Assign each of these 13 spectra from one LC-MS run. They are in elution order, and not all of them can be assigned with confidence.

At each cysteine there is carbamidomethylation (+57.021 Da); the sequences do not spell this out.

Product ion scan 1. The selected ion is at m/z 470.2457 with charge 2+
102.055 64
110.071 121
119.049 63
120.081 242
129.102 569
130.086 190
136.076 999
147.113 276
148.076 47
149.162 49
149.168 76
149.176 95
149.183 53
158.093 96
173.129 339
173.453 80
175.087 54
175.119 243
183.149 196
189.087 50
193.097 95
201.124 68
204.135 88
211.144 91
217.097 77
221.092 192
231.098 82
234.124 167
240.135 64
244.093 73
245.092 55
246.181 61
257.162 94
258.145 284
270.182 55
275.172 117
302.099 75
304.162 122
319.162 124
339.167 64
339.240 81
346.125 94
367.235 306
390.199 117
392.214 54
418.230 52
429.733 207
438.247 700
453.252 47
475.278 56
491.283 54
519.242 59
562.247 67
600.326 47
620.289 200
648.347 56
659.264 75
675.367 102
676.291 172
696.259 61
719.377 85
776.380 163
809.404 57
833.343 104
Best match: SITM(ox)VSSAK, 75%; or anything else, 25%
Peak labels:
ion	m/z
precursor-CH4SO²⁺	438.247
y1-H2O	129.102
a2	173.129
y1	147.113
y1-NH3	130.086
y7-CH4SO	675.367
b2	201.124
y4	392.214
y5	491.283

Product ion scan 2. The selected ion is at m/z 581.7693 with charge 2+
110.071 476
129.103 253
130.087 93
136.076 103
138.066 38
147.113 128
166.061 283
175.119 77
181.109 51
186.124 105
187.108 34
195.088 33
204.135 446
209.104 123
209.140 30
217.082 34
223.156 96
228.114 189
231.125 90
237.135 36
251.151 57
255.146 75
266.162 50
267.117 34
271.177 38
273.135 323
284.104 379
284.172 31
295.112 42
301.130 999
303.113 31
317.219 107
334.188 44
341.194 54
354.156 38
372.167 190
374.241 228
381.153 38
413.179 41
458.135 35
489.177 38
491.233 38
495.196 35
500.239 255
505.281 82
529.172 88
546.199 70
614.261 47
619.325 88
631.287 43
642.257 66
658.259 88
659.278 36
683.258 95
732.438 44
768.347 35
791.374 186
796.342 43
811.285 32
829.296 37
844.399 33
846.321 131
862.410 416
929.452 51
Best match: YHAGN(deam)NMGIGK, 90%; or YHAGNN(deam)MGIGK, 5%
Error: +0.3 ppm | Bond coverage: 9 of 10 | Order taken from the database: G4-N5
Peak labels for the leading candidate:
ion	m/z
b2	301.130
immonium H	110.071
y2	204.135
y9	862.410
a2	273.135
y10²⁺	500.239
y1-H2O	129.103
y4	374.241
b3	372.167
y8	791.374
b8	846.321
y1	147.113
internal-HA	209.104
y3	317.219
y2-H2O	186.124
immonium Y	136.076
y1-NH3	130.087
y6	619.325
b6	658.259
y5	505.281
internal-HA-CO	181.109
internal-HAGN(deam)	381.153
b3-H2O	354.156
b8-NH3	829.296
y2-NH3	187.108
internal-NMG	303.113

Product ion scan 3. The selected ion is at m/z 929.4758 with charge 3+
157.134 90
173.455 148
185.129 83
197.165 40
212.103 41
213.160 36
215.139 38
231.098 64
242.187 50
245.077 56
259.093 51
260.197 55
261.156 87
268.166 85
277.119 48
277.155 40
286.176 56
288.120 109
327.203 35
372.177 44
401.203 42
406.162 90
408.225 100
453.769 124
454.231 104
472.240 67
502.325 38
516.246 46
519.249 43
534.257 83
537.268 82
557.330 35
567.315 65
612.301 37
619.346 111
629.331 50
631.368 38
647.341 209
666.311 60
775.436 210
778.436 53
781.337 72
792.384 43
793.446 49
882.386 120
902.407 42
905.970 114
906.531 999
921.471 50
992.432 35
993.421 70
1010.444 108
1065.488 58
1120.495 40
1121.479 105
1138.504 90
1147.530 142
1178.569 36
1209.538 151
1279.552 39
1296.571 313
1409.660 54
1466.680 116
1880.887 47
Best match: KFEELFEEPSLSNAFQEKIITER picked at isotope +2, 55%; or anything else, 45%
Peak labels:
ion	m/z
b5	647.341
a5	619.346
b4	534.257
b5-H2O	629.331
b4-H2O	516.246
y5	631.368

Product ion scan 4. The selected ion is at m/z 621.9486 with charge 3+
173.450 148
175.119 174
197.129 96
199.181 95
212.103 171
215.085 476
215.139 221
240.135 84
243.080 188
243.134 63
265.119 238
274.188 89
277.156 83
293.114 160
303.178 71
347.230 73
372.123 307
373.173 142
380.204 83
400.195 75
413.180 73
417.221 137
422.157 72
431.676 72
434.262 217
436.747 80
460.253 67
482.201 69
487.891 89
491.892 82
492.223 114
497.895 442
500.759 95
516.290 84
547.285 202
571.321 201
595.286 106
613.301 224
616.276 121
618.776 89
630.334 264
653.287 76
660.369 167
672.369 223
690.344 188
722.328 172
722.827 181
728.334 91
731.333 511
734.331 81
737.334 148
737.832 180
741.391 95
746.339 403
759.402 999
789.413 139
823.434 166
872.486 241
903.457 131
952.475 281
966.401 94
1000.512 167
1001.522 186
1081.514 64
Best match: KEDPASPWLGDNVNAGR and a calcium ion in place of two protons (+37.947 Da), position not fixed by the fragments, 90%
Peak labels:
ion	m/z
y14³⁺	497.895
y14²⁺	746.339
y6	630.334
y6-NH3	613.301
y14-NH3²⁺	737.832
y1	175.119
y14-H2O²⁺	737.334
b3	373.173
y4	417.221
precursor-NH3³⁺	616.276
y11²⁺	618.776
b2-H2O	240.135
y5	516.290
y12-H2O²⁺	653.287
y4-NH3	400.195
y3	303.178

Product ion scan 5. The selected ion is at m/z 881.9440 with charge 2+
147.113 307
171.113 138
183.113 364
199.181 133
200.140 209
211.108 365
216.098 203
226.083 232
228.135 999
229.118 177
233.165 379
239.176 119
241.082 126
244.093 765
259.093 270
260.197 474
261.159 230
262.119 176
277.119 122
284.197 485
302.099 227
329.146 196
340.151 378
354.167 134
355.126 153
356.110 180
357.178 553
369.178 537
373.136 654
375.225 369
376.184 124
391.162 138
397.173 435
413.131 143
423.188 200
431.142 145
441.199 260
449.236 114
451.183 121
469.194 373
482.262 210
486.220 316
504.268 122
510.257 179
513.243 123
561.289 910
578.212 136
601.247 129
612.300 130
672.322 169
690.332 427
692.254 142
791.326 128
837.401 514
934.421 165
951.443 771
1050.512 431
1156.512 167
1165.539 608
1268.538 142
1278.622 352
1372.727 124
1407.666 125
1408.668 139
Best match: IGLIVGSFGQDYHN(deam)NK, 40%; or IGLIVGSFGQDYHNN(deam)K, 10%; or anything else, 50%
Peak labels for the leading candidate:
ion	m/z
b3	284.197
y1	147.113
y2	261.159
b2	171.113
y6	791.326
y3	376.184
y4	513.243

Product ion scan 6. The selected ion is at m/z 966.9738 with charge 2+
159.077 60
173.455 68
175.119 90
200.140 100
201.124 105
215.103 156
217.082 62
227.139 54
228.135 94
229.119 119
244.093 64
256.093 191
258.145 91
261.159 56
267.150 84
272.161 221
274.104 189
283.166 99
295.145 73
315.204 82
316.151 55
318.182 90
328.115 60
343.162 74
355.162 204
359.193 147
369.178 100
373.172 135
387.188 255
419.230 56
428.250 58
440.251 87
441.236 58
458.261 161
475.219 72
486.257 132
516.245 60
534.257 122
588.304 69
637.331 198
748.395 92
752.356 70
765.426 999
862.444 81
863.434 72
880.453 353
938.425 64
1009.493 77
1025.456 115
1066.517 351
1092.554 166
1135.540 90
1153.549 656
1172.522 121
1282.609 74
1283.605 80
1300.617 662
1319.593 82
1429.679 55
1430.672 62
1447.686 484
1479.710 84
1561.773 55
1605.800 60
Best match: VDTGLFFSGEN(deam)GYRIEK, 99%
Error: +3.4 ppm | Bond coverage: 10 of 16 | Order taken from the database: V1-D2, G12-K17
Peak labels:
ion	m/z
y6	765.426
y11	1300.617
y10	1153.549
y12	1447.686
y7	880.453
y9	1066.517
internal-DTGL	387.188
internal-TGL	272.161
b4-H2O	355.162
internal-DTG-H2O	256.093
internal-DTG	274.104
a5	458.261
b2	215.103
b4	373.172
b5	486.257
y6-NH3	748.395
y2-H2O	258.145
y10-H2O	1135.540
internal-GLF	318.182
internal-FF-CO	267.150
y7-H2O	862.444
y11-H2O M+1	1283.605
y8	1009.493
y11-H2O	1282.609
internal-FF	295.145
y7-NH3	863.434
y12-NH3	1430.672
internal-DT	217.082
internal-TG	159.077
internal-TGLF	419.230
internal-LF	261.159
b3	316.151
y12-H2O	1429.679

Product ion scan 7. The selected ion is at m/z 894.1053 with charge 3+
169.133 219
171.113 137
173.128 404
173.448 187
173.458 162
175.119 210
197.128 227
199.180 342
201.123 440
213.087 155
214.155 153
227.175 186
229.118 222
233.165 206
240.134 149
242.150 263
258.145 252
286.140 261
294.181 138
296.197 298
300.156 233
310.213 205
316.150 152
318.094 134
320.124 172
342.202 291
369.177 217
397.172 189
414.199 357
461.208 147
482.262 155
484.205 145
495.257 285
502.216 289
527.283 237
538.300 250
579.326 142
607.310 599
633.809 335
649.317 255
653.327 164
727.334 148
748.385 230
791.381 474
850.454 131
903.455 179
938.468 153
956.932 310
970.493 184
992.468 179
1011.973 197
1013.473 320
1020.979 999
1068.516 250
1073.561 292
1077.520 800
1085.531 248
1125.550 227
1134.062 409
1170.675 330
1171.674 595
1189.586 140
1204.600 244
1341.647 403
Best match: N(deam)GIQILGSSLDSIDTAEDRDRFEK, 85%; or anything else, 15%
Error: -1.8 ppm | Bond coverage: 9 of 23 | Order taken from the database: N1-I3, S8-D11, S12-D14, T15-D18, R19-D20, R21-K24
Peak labels:
ion	m/z
y18²⁺	1020.979
y19²⁺	1077.520
y13²⁺	791.381
y20²⁺	1134.062
b4	414.199
y10²⁺	633.809
b3	286.140
a3	258.145
y19-H2O²⁺	1068.516
b5	527.283
y20-NH3²⁺	1125.550
y18-H2O²⁺	1011.973
b4-NH3	397.172
y17²⁺	992.468
internal-SLD	316.150
y4	579.326
y21-NH3²⁺	1189.586
y6	850.454

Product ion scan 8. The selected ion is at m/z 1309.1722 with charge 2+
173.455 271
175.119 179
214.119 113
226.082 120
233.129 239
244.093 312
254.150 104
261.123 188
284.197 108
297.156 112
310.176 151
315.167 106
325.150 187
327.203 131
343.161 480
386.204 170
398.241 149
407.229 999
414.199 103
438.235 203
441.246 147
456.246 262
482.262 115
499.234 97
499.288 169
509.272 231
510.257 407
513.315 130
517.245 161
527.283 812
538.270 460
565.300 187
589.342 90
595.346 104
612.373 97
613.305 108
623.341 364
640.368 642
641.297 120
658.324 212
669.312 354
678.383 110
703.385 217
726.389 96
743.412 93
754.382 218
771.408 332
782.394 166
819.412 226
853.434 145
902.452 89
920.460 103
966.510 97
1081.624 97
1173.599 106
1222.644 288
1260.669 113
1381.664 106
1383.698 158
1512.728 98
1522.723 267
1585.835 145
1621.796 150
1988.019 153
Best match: ATVNMIGPLVVGYEIQNDNAGSGK(me)R, 35%; or anything else, 65%
Peak labels:
ion	m/z
y14	1522.723
y7	703.385
y1	175.119
b4	386.204
b5	517.245
y19	1988.019
y15	1621.796
b6-NH3	613.305
y11	1173.599
b3-H2O	254.150
b5-H2O	499.234
y6	589.342

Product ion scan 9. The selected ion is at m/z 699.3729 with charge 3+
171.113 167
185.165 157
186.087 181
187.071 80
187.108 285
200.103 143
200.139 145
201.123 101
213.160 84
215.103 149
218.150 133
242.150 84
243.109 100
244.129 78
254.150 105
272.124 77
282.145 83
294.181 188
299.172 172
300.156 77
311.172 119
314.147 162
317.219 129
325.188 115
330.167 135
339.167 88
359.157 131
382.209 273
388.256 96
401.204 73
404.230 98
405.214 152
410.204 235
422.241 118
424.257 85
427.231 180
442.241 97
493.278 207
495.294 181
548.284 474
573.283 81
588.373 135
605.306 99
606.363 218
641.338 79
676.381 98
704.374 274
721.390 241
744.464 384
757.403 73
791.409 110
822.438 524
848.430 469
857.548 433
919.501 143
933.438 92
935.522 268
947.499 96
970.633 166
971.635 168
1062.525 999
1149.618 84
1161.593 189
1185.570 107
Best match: LRYDGVSGVDVLTDLAQFK, 99%
Error: +0.9 ppm | Bond coverage: 14 of 18 | Order taken from the database: L1-D4, F18-K19
Peak labels:
ion	m/z
b10	1062.525
y7	822.438
b4	548.284
b8	848.430
internal-VS	187.108
b6	704.374
y8	935.522
y6	721.390
y5	606.363
y4	493.278
b11	1161.593
y2	294.181
internal-VL-CO	185.165
y3-NH3	405.214
internal-VD	215.103
internal-AQ	200.103
a9	919.501
internal-LTD	330.167
internal-DGVS	359.157
y3	422.241
b7	791.409
b5	605.306
a6	676.381
y3-H2O	404.230
b9	947.499
y10	1149.618
internal-VL	213.160
internal-GVS	244.129
internal-DLA	300.156
internal-DGV	272.124
internal-TDLA	401.204

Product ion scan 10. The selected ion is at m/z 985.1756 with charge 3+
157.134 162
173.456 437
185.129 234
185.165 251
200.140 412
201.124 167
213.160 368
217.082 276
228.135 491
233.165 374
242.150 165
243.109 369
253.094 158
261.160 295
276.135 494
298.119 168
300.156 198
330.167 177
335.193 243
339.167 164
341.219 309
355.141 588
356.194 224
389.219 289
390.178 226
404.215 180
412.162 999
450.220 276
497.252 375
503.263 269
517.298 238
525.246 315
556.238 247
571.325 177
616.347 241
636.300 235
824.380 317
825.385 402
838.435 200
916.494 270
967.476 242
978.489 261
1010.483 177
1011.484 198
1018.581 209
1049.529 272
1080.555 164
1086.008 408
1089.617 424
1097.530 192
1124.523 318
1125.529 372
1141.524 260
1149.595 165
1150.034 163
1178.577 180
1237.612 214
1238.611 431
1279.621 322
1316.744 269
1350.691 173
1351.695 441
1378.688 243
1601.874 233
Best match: no reliable match

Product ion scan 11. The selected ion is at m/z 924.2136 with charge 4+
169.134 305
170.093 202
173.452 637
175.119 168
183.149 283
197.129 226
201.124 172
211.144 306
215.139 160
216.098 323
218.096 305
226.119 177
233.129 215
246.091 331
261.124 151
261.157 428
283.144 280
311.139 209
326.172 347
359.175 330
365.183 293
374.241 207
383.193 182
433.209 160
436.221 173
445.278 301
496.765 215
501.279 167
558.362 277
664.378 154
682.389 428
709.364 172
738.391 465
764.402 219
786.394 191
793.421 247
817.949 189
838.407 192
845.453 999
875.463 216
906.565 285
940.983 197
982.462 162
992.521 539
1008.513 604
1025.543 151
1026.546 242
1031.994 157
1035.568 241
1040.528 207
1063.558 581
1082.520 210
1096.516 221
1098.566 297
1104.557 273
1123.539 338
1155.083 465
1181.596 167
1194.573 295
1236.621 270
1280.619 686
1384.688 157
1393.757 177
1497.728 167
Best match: no peptide assigned

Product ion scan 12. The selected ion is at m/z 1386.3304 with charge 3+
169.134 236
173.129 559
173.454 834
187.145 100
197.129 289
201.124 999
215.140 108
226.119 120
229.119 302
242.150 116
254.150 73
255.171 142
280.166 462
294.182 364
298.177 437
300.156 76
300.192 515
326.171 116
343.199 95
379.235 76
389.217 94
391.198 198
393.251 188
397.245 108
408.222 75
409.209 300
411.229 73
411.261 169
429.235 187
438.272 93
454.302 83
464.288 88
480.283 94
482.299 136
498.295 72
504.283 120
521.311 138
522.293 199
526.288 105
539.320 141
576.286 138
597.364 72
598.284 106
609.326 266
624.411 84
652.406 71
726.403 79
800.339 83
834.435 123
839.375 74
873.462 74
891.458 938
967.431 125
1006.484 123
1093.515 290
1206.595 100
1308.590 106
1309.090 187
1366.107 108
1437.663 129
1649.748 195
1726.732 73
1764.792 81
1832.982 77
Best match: SLVEPVTLAGIFAGAN(deam)GAMVEVHENPDCALSDGPQSLDFK, 70%; or SLVEPVTLAGIFAGANGAMVEVHEN(deam)PDCALSDGPQSLDFK, 20%
Peak labels for the leading candidate:
ion	m/z
b2	201.124
y8	891.458
a2	173.129
b3	300.192
internal-PVT-H2O	280.166
internal-PVT	298.177
y2	294.182
internal-VE	229.119
y3	409.209
y10	1093.515
internal-PV	197.129
y5	609.326
internal-PV-CO	169.134
y4	522.293
y3-H2O	391.198
y15	1649.748
y24²⁺ M+1	1309.090
b4	429.235
internal-PVTL	411.261
internal-PVTLAG	539.320
internal-PVTLA	482.299
y13	1437.663
y9	1006.484
y7	834.435
y4-H2O	504.283
internal-PQ	226.119
internal-LAG	242.150
internal-VEP	326.171
y25²⁺	1366.107
internal-TL	215.140
y24²⁺	1308.590
b5	526.288
y11	1206.595
internal-TL-CO	187.145
internal-TLAG	343.199
internal-AGIF	389.217
b7	726.403
a5	498.295

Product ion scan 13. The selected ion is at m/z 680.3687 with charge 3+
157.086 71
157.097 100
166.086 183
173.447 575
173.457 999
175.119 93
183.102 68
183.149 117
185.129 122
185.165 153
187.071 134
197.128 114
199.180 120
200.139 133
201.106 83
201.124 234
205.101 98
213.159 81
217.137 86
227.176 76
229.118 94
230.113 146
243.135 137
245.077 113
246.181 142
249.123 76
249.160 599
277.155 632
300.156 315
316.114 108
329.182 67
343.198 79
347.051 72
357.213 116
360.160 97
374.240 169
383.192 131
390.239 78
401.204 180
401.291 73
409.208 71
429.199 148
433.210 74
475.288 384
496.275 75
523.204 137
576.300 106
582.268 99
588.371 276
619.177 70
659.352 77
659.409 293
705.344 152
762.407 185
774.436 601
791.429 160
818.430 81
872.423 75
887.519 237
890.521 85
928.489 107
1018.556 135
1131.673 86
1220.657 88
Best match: YLIADEITTMLDALTQVK picked at isotope +1, 99%
Bond coverage: 13 of 17 | Order taken from the database: Y1-L2, A4-D5, V17-K18
Peak labels:
ion	m/z
b2	277.155
y7	774.436
a2	249.160
y4	475.288
internal-IAD	300.156
y6	659.409
y5	588.371
y8	887.519
internal-DALT	401.204
y3	374.240
b6	705.344
internal-IADE	429.199
y2	246.181
y9	1018.556
y3-NH3	357.213
internal-ADE	316.114
b5	576.300
internal-MLD	360.160
y11	1220.657
b7	818.430
internal-LTQ	343.198
b3	390.239
internal-TQV	329.182

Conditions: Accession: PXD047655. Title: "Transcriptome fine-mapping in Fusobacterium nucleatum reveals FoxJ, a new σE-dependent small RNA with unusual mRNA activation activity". Sample source (organism): Fusobacterium nucleatum subsp. nucleatum ATCC 23726. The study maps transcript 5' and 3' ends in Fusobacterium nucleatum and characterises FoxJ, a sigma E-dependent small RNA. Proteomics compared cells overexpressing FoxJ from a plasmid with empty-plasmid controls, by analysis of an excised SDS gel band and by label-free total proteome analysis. The sample: strain: ATCC 23726; material: cells; genome: NZ_CP028109.1. Digestion: trypsin. Mass spectrometer Orbitrap Fusion, fragmentation HCD.